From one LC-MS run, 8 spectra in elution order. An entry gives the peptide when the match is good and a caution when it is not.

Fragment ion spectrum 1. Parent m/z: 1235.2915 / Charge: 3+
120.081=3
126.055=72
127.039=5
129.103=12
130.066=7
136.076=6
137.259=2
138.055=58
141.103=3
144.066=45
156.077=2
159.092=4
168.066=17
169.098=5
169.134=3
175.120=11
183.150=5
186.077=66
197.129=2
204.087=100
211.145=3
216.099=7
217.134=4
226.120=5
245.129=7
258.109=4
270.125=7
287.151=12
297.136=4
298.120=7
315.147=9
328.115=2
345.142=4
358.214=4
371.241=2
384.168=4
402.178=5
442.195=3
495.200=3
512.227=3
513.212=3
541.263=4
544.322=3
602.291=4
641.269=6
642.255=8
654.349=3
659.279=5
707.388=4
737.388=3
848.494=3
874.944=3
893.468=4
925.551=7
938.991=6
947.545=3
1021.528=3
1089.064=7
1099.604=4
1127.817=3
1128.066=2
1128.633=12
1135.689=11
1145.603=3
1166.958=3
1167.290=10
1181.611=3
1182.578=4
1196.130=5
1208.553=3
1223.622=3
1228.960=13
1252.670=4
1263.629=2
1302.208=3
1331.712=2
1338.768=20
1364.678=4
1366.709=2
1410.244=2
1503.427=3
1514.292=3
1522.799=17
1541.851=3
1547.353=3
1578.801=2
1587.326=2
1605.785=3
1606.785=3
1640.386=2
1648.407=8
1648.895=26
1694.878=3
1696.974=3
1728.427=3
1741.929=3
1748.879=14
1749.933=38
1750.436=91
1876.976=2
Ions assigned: {"y1": 175.120, "y4": 544.322, "y5": 707.388, "y6": 893.468, "y7": 1021.528, "y9": 1263.629, "y10": 1364.678, "y14": 1748.879, "y14²⁺": 874.944, "y15": 1876.976, "y15²⁺": 938.991, "y18²⁺": 1089.064, "y19²⁺": 1145.603, "y20²⁺": 1196.130, "y21²⁺": 1252.670, "y22²⁺": 1302.208, "y24²⁺": 1410.244, "y26²⁺": 1522.799, "y27²⁺": 1587.326, "y29²⁺": 1694.878, "b2": 315.147, "b3": 402.178, "b5": 659.279, "y26-NH3²⁺": 1514.292, "y27-NH3²⁺": 1578.801, "b2-H2O": 297.136, "b2-NH3": 298.120, "b3-H2O": 384.168, "b4-H2O": 512.227, "b4-NH3": 513.212, "b5-H2O": 641.269, "b5-NH3": 642.255, "a2": 287.151, "precursor-H2O³⁺": 1228.960, "internal-SQE": 345.142, "internal-SQEP": 442.195, "internal-PQSEV": 541.263, "internal-PQSEVL": 654.349, "imm(Y)": 136.076, "imm(W)": 159.092}
Candidate: QWSQEPQSEVLTISNVKPSSITNQQWYQQIR selected as M+1 [0.99]
Bonds covered: 19 of 30

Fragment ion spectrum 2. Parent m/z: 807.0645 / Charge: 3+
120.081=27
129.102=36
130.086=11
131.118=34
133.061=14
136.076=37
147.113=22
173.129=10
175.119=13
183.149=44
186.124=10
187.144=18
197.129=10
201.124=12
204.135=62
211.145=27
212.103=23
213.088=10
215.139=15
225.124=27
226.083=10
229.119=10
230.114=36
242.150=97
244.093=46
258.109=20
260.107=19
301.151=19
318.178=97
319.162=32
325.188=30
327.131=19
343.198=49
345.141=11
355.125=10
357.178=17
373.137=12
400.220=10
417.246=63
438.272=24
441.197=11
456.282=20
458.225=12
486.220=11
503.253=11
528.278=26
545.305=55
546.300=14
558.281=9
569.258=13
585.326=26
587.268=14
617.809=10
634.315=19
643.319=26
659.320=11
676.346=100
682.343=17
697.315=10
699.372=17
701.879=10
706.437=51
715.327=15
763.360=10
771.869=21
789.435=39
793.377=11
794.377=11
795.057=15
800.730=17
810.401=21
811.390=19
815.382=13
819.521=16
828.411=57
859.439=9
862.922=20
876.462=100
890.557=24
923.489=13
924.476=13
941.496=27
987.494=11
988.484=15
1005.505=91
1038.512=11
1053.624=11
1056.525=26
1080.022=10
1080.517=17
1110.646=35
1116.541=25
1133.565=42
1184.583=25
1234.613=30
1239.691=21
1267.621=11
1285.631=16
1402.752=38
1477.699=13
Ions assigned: {"y1": 147.113, "y2": 204.135, "y3": 318.178, "y4": 417.246, "y5": 545.305, "y6": 676.346, "y7": 789.435, "y8": 876.462, "y9": 1005.505, "y9²⁺": 503.253, "y10": 1133.565, "y11": 1234.613, "y11²⁺": 617.809, "y13": 1477.699, "b2": 242.150, "b3": 343.198, "b4": 456.282, "b5": 585.326, "b6": 699.372, "b7": 828.411, "b8": 941.496, "b9": 1056.525, "b10": 1184.583, "b11": 1285.631, "y1-H2O": 129.102, "y1-NH3": 130.086, "y2-H2O": 186.124, "y3-NH3": 301.151, "y4-NH3": 400.220, "y5-NH3": 528.278, "y6-NH3": 659.320, "y8-NH3": 859.439, "y9-H2O": 987.494, "y9-NH3": 988.484, "y10-NH3": 1116.541, "y10-H2O²⁺": 558.281, "y19-H2O²⁺": 1080.022, "y19-NH3²⁺": 1080.517, "b2-NH3": 225.124, "b3-H2O": 325.188, "b4-H2O": 438.272, "b6-NH3": 682.343, "b7-H2O": 810.401, "b7-NH3": 811.390, "b8-H2O": 923.489, "b8-NH3": 924.476, "b11-H2O": 1267.621, "precursor-H2O³⁺": 800.730, "internal-SL-CO": 173.129, "internal-TI-CO": 187.144, "internal-TI-H2O": 197.129, "internal-SL": 201.124, "internal-QT-H2O": 212.103, "internal-TI": 215.139, "internal-EN-H2O": 226.083, "internal-LD": 229.119, "internal-QT": 230.114, "internal-EN": 244.093, "internal-QE": 258.109, "internal-MQ": 260.107, "internal-DQT-H2O": 327.131, "internal-DQT": 345.141, "internal-ENE-H2O": 355.125, "internal-IEN": 357.178, "internal-ENE": 373.137, "internal-TIEN": 458.225, "internal-IENE": 486.220}
Candidate: IQTIENELDQTQESLMQVNGK selected as M+1 [0.99]
Bonds covered: 19 of 20

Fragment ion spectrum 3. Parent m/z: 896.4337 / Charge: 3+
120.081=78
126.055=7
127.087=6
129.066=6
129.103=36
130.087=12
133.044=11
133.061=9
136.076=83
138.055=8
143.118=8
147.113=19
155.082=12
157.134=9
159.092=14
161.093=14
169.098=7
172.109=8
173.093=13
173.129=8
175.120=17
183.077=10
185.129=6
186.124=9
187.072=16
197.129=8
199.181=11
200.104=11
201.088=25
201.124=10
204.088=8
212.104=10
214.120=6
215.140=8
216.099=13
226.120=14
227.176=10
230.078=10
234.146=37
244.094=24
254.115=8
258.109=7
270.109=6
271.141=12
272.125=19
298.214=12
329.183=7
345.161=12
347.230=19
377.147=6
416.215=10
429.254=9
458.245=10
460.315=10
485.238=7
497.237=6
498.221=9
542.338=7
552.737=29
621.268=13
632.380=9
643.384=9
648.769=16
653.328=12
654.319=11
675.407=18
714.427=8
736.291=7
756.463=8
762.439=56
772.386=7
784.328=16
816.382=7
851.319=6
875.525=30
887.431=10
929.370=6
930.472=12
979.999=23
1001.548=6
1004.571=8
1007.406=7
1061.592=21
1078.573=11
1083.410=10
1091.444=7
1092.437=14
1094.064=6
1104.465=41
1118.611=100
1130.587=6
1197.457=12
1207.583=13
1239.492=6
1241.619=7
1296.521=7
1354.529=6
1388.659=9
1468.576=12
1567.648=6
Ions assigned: {"y1": 147.113, "y2": 234.146, "y3": 347.230, "y4": 460.315, "y6": 675.407, "y7": 762.439, "y8": 875.525, "y9": 1004.571, "y10": 1061.592, "y11": 1118.611, "b2": 201.088, "b3": 272.125, "b7": 654.319, "b9": 929.370, "b10": 1092.437, "b12": 1354.529, "b13": 1468.576, "b14": 1567.648, "y1-H2O": 129.103, "y1-NH3": 130.087, "b2-H2O": 183.077, "b3-H2O": 254.115, "a2": 173.093, "internal-AP": 169.098, "internal-IS-CO": 173.129, "internal-NV-CO": 186.124, "internal-GE": 187.072, "internal-II-CO": 199.181, "internal-IS": 201.124, "internal-NV": 214.120, "internal-SQ": 216.099, "internal-II": 227.176, "internal-DN": 230.078, "internal-GGE": 244.094, "internal-PN[Deamidated]G": 270.109, "internal-NVG": 271.141, "internal-SQI": 329.183, "internal-FDN": 377.147, "internal-ISSQ": 416.215, "internal-PN[Deamidated]GID": 498.221, "imm(F)": 120.081, "imm(C(cam))": 133.044, "imm(Y)": 136.076}
Candidate: EAAPN[Deamidated]GIDC[Carbamidomethyl]YFDNVGGEISSQIISK selected as M+2 [0.90]
Bonds covered: 17 of 24; Taxon: Bombyx mori

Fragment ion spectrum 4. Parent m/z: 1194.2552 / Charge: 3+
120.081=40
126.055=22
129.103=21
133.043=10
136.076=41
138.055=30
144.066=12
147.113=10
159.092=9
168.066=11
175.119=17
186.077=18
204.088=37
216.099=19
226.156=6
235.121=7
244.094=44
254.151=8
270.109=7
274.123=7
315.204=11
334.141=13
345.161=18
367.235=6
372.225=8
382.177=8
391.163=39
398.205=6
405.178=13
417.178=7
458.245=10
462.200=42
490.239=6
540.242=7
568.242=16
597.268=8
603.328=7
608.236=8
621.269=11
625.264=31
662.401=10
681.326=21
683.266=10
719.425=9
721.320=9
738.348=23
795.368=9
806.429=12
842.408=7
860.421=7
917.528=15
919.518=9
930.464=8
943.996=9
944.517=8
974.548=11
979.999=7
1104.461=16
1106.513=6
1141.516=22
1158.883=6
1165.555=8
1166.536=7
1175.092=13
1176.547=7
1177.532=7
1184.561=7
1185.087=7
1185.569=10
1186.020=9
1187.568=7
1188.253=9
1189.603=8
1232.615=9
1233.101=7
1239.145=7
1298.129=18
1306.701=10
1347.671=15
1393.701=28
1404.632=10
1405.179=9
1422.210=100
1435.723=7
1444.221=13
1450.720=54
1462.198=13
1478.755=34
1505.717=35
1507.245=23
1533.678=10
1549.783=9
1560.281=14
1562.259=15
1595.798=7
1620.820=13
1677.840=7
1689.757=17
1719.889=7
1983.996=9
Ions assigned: {"y3": 315.204, "y6": 662.401, "y9": 917.528, "y13": 1306.701, "y15": 1549.783, "y16": 1620.820, "y17": 1719.889, "y19": 1983.996, "y27²⁺": 1393.701, "y28²⁺": 1422.210, "y29²⁺": 1478.755, "y30²⁺": 1560.281, "y31²⁺": 1595.798, "b2": 244.094, "b3": 391.163, "b4": 462.200, "b5": 625.264, "b6": 738.348, "b7": 795.368, "a2": 216.099, "a5": 597.268, "precursor-H2O³⁺": 1188.253, "internal-GPD": 270.109, "internal-FAY": 382.177, "internal-PSAPH": 490.239, "internal-PSAPHI": 603.328, "imm(F)": 120.081, "imm(Y)": 136.076}
Candidate: [Carbamidomethyl]-GEFAYIGPDGVTYAVTYVANEGGFQPSAPHIPKA [0.35] or none of these [0.65]

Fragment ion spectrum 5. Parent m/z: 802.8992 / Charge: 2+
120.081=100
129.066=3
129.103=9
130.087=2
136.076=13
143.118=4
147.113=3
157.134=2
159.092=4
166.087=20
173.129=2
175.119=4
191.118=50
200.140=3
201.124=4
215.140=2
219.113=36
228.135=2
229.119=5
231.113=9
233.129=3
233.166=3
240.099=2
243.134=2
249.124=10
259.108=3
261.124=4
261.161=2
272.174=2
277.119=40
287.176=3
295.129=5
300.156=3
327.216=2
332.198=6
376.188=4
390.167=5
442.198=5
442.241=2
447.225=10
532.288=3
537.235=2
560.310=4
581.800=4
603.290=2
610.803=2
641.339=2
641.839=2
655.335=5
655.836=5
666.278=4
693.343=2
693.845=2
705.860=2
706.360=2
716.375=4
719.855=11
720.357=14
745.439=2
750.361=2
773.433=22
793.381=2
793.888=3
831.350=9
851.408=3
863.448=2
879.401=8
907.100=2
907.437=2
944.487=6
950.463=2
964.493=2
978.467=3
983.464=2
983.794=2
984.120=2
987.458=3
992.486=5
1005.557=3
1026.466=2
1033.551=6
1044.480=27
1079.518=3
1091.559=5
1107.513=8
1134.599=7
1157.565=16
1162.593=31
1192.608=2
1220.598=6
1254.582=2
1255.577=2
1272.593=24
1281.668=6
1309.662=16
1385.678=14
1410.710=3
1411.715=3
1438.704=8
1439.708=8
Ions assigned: {"y1": 166.087, "y2": 295.129, "y3": 442.198, "y7": 987.458, "y8": 1044.480, "y9": 1157.565, "y10": 1272.593, "y11": 1385.678, "y11²⁺": 693.343, "b2": 219.113, "b3": 332.198, "b4": 447.225, "b5": 560.310, "b7": 773.433, "b9": 1033.551, "b10": 1162.593, "b10²⁺": 581.800, "b11": 1309.662, "b11²⁺": 655.335, "b12": 1438.704, "b12²⁺": 719.855, "y2-H2O": 277.119, "y8-H2O": 1026.466, "y10-H2O": 1254.582, "y10-NH3": 1255.577, "a2": 191.118, "a7": 745.439, "a9": 1005.557, "a10": 1134.599, "a11": 1281.668, "a12": 1410.710, "precursor-NH3²⁺": 793.888, "internal-LD-CO": 201.124, "internal-LD": 229.119, "internal-PY-CO": 233.129, "internal-FL-CO": 233.166, "internal-PY": 261.124, "internal-FL": 261.161, "internal-LGR": 327.216, "internal-FLD": 376.188, "internal-PYE": 390.167, "internal-DLGR": 442.241, "internal-PYEF": 537.235, "internal-PYEFE": 666.278, "imm(F)": 120.081, "imm(Y)": 136.076, "b11²⁺ isotope": 655.836, "y11²⁺ isotope": 693.845, "b12²⁺ isotope": 720.357, "a12 isotope": 1411.715, "b12 isotope": 1439.708}
Candidate: AFLDLGRPYEFEF selected as M+1 [0.99]
Bonds covered: 10 of 12; Taxon: Bombyx mori

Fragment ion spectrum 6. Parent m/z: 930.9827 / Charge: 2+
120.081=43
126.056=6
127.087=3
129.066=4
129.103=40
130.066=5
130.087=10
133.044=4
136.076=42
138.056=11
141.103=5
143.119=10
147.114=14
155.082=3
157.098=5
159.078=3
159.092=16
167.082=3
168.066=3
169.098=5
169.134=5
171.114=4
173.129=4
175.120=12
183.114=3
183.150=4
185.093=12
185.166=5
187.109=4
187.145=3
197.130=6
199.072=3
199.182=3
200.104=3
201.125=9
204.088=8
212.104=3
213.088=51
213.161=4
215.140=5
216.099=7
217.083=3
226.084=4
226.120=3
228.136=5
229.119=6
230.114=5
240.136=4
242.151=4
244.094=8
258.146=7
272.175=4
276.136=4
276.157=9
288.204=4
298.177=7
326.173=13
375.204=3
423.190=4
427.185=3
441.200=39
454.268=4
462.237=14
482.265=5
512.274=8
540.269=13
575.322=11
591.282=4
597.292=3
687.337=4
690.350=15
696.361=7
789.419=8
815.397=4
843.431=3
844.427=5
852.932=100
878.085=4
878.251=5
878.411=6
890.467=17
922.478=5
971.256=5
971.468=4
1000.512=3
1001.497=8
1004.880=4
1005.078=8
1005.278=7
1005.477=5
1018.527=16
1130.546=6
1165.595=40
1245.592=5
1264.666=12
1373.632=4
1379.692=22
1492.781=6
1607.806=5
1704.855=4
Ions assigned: {"y1": 147.114, "y2": 276.157, "y3": 462.237, "y4": 575.322, "y5": 690.350, "y6": 789.419, "y7": 890.467, "y8": 1018.527, "y9": 1165.595, "y10": 1264.666, "y11": 1379.692, "y12": 1492.781, "y13": 1607.806, "y14": 1704.855, "y14²⁺": 852.932, "b2": 157.098, "b5": 482.265, "b6": 597.292, "b7": 696.361, "b8": 843.431, "y1-NH3": 130.087, "y2-H2O": 258.146, "y8-H2O": 1000.512, "y8-NH3": 1001.497, "a2": 129.103, "a5": 454.268, "internal-VP-CO": 169.134, "internal-TV-CO": 173.129, "internal-TV-H2O": 183.114, "internal-PD-CO": 185.093, "internal-VP": 197.130, "internal-TV": 201.125, "internal-QT-H2O": 212.104, "internal-PD": 213.088, "internal-DI": 229.119, "internal-QT": 230.114, "internal-FQ": 276.136, "internal-PDI": 326.173, "internal-VFQ": 375.204, "internal-PDID": 441.200, "internal-PDIDV": 540.269, "internal-PDIDVF": 687.337, "imm(F)": 120.081, "imm(W)": 159.092}
Candidate: GVPDIDVFQTVDLWEK [0.99]
Bonds covered: 14 of 15; Taxon: Bombyx mori

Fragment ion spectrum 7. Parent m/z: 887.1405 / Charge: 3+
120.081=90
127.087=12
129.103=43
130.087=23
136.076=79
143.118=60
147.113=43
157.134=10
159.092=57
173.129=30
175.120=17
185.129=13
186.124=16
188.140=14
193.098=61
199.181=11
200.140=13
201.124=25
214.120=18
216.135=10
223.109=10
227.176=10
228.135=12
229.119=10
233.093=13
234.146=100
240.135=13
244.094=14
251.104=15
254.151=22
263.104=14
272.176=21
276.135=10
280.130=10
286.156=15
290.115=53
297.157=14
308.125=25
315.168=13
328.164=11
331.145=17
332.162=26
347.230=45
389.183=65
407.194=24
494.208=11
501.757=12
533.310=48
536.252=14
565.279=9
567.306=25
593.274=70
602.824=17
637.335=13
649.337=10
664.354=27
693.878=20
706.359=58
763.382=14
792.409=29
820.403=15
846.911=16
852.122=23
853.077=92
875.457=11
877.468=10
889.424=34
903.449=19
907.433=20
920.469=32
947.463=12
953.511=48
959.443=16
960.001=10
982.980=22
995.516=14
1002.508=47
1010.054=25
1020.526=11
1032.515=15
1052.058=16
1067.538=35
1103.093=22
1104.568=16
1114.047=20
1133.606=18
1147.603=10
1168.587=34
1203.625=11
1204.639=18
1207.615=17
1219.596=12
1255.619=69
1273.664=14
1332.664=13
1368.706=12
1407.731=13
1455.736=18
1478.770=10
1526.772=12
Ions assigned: {"y1": 147.113, "y2": 234.146, "y3": 347.230, "y4": 533.310, "y5": 664.354, "y6": 792.409, "y7": 920.469, "y8": 1067.538, "y9": 1168.587, "y10": 1255.619, "y11": 1368.706, "y12": 1455.736, "y13": 1526.772, "b2": 308.125, "b3": 407.194, "b4": 593.274, "b5": 706.359, "b6": 763.382, "b7": 820.403, "b8": 907.433, "b9": 1020.526, "b10": 1133.606, "b11": 1204.639, "y1-H2O": 129.103, "y1-NH3": 130.087, "y2-H2O": 216.135, "y7-NH3": 903.449, "b2-H2O": 290.115, "b3-H2O": 389.183, "b8-H2O": 889.424, "b9-H2O": 1002.508, "b12-H2O": 1273.664, "a1": 193.098, "a2": 280.130, "a4": 565.279, "internal-LA-CO": 157.134, "internal-SI-CO": 173.129, "internal-LA": 185.129, "internal-IL-CO": 199.181, "internal-SI": 201.124, "internal-IL": 227.176, "internal-IGG": 228.135, "internal-FQ": 276.135, "internal-VW": 286.156, "internal-IGGS": 315.168, "imm(F)": 120.081, "imm(Y)": 136.076, "imm(W)": 159.092}
Candidate: [Carbamidomethyl]-YSVWIGGSILASLSTFQQMWISK [0.65] or none of these [0.35]

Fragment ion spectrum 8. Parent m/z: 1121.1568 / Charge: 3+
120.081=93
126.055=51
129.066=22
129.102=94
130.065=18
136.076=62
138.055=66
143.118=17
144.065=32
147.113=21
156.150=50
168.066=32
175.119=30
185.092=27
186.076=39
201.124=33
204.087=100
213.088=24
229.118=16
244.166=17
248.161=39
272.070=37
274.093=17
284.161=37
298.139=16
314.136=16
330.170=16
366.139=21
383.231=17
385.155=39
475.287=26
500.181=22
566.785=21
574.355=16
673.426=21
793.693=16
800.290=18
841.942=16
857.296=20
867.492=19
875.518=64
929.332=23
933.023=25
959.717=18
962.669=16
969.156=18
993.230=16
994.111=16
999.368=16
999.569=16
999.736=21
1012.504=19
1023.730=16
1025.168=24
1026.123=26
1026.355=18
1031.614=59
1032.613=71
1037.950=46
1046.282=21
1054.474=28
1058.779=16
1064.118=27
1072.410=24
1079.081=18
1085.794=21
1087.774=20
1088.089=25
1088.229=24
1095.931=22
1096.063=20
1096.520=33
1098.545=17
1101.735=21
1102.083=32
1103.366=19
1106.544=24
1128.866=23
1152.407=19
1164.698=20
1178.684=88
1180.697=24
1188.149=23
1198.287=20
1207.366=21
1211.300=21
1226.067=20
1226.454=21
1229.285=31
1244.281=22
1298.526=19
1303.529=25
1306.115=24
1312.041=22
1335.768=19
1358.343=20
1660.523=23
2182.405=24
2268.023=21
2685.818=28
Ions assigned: {"y1": 147.113, "y2": 248.161, "y4": 475.287, "y5": 574.355, "y6": 673.426, "y8": 875.518, "y10": 1031.614, "y11": 1178.684, "y1-H2O": 129.102, "b2-NH3": 272.070, "b3-NH3": 385.155, "b4-NH3": 500.181, "b7-NH3": 800.290, "b8-NH3": 929.332, "imm(F)": 120.081, "y10 isotope": 1032.613}
Candidate: QC[Carbamidomethyl]LDDGQEDDDDEDDGSDGVFGVTTVVNITK selected as M+3 [0.80] or Q[Deamidated]C[Carbamidomethyl]LDDGQEDDDDEDDGSDGVFGVTTVVNITK selected as M+2 [0.05] or none of these [0.15]
Either deamidation, or the instrument picked a heavier isotope.
Taxon: Bombyx mori

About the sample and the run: Derived from Bombyx mori. Sample details: extract: HILIC glycopeptide enrichment, trypsin in-solution digest. Digestion protease: trypsin. The measurements used Q Exactive HF as the mass spectrometer and HCD for fragmentation.